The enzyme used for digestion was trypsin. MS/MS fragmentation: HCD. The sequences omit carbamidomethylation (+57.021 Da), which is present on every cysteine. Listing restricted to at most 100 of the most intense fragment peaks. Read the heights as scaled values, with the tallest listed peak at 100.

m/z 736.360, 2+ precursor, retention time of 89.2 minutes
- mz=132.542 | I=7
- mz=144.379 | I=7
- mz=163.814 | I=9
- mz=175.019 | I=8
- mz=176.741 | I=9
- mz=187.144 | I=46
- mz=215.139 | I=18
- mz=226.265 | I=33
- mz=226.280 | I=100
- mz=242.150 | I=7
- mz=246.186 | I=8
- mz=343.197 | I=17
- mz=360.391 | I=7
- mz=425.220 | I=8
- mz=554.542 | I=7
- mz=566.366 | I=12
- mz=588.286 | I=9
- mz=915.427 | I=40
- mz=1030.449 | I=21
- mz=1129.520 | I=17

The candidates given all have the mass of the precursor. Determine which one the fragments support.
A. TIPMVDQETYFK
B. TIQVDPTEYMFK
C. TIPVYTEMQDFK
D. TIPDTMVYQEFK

Candidate B.

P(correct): 0.99
Marked peaks:
ion	m/z
a2	187.14
y7	915.43
y8	1030.45
b2	215.14
b3	343.20
y9	1129.52
y4	588.29
y3	425.22
internal-IQ	242.15